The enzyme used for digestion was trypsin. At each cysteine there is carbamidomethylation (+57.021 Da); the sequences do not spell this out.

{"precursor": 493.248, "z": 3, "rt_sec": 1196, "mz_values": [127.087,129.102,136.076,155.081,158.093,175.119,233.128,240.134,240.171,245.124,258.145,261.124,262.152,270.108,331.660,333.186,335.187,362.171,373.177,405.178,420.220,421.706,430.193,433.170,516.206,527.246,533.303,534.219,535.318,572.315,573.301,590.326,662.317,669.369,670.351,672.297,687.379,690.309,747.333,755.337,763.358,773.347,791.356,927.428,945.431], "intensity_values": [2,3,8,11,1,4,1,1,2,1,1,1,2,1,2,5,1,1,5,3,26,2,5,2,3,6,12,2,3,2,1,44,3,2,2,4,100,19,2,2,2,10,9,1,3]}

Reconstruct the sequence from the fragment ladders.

The 3+ precursor ion, m/z 493.248, has neutral mass 1476.722 Da.

The y series is read from the C-terminus and starts from water plus a proton (19.018):
y1 175.119: +156.101 = R
y2 262.152: +87.033 = S
y3 333.186: +71.034 = A
y4 420.220: +87.034 = S
y5 533.303: +113.083 = L/I
y6 590.326: +57.023 = G
y7 687.379: +97.053 = P
Interval from the last y ion to the full peptide (MH+): 790.35 = an open gap

b series, read from the N-terminus, starting from a proton (1.007):
b2 258.145: +257.138 = perhaps E + K, or R + T (order unknown)
b4 430.193: +172.048 = perhaps D + G (order unknown)
b5 527.246: +97.053 = P
b6 690.309: +163.063 = Y
b7 791.356: +101.047 = T
b9 945.431: +154.075 = perhaps G + P (order unknown)

Sequence with mass gaps: [gap 257.138][gap 172.048]PYTPGLSASR. Mass does not tell L from I, so L stands for either.

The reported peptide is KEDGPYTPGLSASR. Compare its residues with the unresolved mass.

Gap 257.138 -> KE (257.138)
Gap 172.048 -> DG (172.048)
Whole peptide: calculated 1476.721 Da, measured 1476.722.

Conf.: 99%
Explained peaks: 175.119 y1, 262.152 y2, 333.186 y3, 420.220 y4, 533.303 y5, 590.326 y6, 687.379 y7, 258.145 b2, 430.193 b4, 527.246 b5, 690.309 b6, 791.356 b7, 945.431 b9, 158.093 y1-NH3, 245.124 y2-NH3, 572.315 y6-H2O, 573.301 y6-NH3, 669.369 y7-H2O, 670.351 y7-NH3, 335.187 y7-H2O++, 240.134 b2-H2O, 672.297 b6-H2O, 773.347 b7-H2O, 927.428 b9-H2O, 662.317 a6, 763.358 a7, 127.087 int. GP-CO, 155.081 int. GP, 233.128 int. PY-CO, 261.124 int. PY, 270.108 int. DGP, 362.171 int. PYT, 433.170 int. DGPY, 136.076 imm Y